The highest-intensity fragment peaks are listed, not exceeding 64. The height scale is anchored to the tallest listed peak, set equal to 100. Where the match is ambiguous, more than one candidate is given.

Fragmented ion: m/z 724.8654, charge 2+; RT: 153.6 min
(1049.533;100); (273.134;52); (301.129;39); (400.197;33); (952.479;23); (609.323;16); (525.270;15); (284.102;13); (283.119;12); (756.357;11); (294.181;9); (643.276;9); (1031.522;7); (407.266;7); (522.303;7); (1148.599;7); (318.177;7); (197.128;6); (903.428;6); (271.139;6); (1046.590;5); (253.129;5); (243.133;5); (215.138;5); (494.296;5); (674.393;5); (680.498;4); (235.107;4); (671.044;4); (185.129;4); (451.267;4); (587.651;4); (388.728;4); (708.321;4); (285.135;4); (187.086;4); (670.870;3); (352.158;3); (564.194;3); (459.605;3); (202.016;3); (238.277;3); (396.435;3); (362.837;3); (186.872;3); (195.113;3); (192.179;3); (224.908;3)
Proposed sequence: NWVPPVISDYMK
Confidence: probable
Chemical formula: C68H101N15O18S | Explained intensity: 75% | Bonds covered: 5 of 11 | From protein: N-acetyltransferase domain-containing protein (CT0983, Q8KDR2) | Location: 62-73 | Organism: Chlorobaculum tepidum | Observed mass: 1447.716 Da | Order taken from the database: N1-W2, P5-V6, S8-K12
Fragment annotation:
(1049.533;100) y9+; (273.134;52) a2+; (301.129;39) b2+; (400.197;33) b3+; (952.479;23) y8+; (609.323;16) internal-PPVISD; (525.270;15) y9++; (284.102;13) b2-NH3+; (283.119;12) b2-H2O+; (756.357;11) y6+; (294.181;9) internal-VPP; (643.276;9) y5+; (1031.522;7) y9-H2O+; (407.266;7) internal-PPVI; (522.303;7) ?; (1148.599;7) y10+; (318.177;7) ?; (197.128;6) internal-VP; (903.428;6) ?; (271.139;6) ?; (1046.590;5) ?; (253.129;5) ?; (243.133;5) ?; (215.138;5) ?; (494.296;5) internal-PPVIS; (674.393;5) ?; (680.498;4) ?; (235.107;4) ?; (671.044;4) ?; (185.129;4) ?; (451.267;4) ?; (587.651;4) ?; (388.728;4) ?; (708.321;4) ?; (285.135;4) ?; (187.086;4) ?; (670.870;3) ?; (352.158;3) ?; (564.194;3) ?; (459.605;3) ?; (202.016;3) ?; (238.277;3) ?; (396.435;3) ?; (362.837;3) ?; (186.872;3) ?; (195.113;3) internal-PP; (192.179;3) ?; (224.908;3) ?

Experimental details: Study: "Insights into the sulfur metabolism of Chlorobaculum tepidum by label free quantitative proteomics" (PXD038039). The material is from Chlorobaculum tepidum TLS. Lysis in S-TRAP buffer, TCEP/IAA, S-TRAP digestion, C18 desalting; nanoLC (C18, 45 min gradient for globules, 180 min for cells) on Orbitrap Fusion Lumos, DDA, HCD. Protease used: trypsin. Fragmentation type: HCD.